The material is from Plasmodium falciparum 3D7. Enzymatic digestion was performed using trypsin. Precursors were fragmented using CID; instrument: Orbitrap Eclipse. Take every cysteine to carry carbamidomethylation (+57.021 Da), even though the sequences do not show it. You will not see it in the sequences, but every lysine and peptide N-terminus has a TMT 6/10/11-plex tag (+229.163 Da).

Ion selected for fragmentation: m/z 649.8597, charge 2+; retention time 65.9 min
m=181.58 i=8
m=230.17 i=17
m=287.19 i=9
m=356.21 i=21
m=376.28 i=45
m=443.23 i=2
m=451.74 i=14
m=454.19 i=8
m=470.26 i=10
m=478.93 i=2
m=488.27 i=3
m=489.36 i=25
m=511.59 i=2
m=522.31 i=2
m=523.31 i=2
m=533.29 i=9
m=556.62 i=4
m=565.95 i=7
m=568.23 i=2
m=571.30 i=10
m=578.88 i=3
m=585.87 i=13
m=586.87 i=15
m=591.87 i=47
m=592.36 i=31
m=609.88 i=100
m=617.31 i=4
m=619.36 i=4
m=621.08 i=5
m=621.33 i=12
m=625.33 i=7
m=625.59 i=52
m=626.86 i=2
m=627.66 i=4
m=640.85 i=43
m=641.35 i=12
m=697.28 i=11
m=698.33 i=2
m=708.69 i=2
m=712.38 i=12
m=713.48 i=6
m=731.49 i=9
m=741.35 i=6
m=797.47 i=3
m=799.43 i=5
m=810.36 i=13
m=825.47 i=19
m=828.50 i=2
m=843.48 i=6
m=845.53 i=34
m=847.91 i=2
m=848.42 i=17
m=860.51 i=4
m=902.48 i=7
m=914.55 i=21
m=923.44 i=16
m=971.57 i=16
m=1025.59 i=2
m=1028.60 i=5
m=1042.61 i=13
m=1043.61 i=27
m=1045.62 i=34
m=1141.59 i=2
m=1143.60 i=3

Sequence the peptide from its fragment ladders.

Precursor: m/z 649.8597; charge: 2+; neutral mass: 1297.705 Da.

The y-ion series, read from the C-terminus, with a start of 19.018 (water plus a proton):
y1 376.28: +357.26 = K(+229.16)
y2 489.36: +113.08 = L/I
y4 731.49: +242.13 = a gap that may be E + L/I (this step gives no order)
y5 845.53: +114.04 = N
Spacing between the final y ion and MH+: 453.18 = residues left unassigned

b series, read from the N-terminus, beginning at a proton (1.007):
b1 287.19: +286.18 = G with the terminal +229.16
b2 454.19: +167.00 = S(+79.97)
b3 568.23: +114.04 = N
b4 697.28: +129.05 = E
b5 810.36: +113.08 = L/I
b6 923.44: +113.08 = L/I
MH+ less water exceeds the last b ion by 357.26, corresponding to K(+229.16)

The sequence assigned to this spectrum is GS(ph)NELLK, and its computed mass is 1297.705 Da. Telling L from I takes more than these masses.

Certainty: 99%
Marked peaks:
- 230.17: cleaved tag
- 287.19: b(1)
- 356.21: b(2)-H3PO4
- 376.28: y(1)
- 454.19: b(2)
- 470.26: b(3)-H3PO4
- 489.36: y(2)
- 568.23: b(3)
- 640.85: precursor-H2O++
- 641.35: precursor-NH3++
- 697.28: b(4)
- 712.38: b(5)-H3PO4
- 713.48: y(4)-H2O
- 731.49: y(4)
- 810.36: b(5)
- 825.47: b(6)-H3PO4
- 828.50: y(5)-NH3
- 845.53: y(5)
- 914.55: y(6)-H3PO4
- 923.44: b(6)